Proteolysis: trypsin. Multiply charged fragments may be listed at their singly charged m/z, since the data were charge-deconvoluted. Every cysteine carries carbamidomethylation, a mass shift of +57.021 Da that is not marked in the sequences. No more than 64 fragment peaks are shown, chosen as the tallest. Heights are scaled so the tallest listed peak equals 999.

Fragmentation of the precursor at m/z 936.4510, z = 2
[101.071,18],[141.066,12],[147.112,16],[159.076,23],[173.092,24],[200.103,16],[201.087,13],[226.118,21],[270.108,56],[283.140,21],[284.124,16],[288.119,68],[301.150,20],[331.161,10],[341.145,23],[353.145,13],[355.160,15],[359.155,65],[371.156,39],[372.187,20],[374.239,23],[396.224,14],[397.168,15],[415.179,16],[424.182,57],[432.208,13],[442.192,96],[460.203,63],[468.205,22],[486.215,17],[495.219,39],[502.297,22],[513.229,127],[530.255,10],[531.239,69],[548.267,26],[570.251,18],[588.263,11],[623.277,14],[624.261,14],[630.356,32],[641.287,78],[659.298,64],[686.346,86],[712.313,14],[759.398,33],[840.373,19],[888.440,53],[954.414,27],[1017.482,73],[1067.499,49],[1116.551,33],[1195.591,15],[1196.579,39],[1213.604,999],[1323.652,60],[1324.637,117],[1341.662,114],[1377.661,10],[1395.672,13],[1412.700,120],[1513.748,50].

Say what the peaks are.
imm. Q at 101.071, b2-H2O at 141.066, y1 at 147.112, b2 at 159.076, int(AT) at 173.092, int(AQ) at 200.103, int(EA) at 201.087, int(QP) at 226.118, b3-H2O at 270.108, int(TAQ-H2O) at 283.140, b3 at 288.119, int(TAQ) at 301.150, a4 at 331.161, b4-H2O at 341.145, b4 at 359.155, int(ATAQ) at 372.187, y3 at 374.239, int(AQPV) at 396.224, a5 at 432.208, b5-H2O at 442.192, b5 at 460.203, y4 at 502.297, b6-H2O at 513.229, b6 at 531.239, y5 at 630.356, b7-H2O at 641.287, b7 at 659.298, int(PVEEEQ) at 712.313, y6 at 759.398, y7 at 888.440, y8 at 1017.482, y9 at 1116.551, y10-H2O at 1195.591, y10-NH3 at 1196.579, y10 at 1213.604, y11-H2O at 1323.652, y11-NH3 at 1324.637, y11 at 1341.662, y12-NH3 at 1395.672, y12 at 1412.700, y13 at 1513.748

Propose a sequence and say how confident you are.
ASEATAQPVEEEQQNIK
Confidence: confident, 99%

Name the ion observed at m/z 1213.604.
The signal at m/z 1213.604 is annotated y10: the last 10 residues (PVEEEQQNIK), charge 1+.

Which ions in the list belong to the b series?
b2, b3, b4, b5, b6 and b7.

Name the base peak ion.
That peak, m/z 1213.604, is y10: the last 10 residues (PVEEEQQNIK), charge 1+.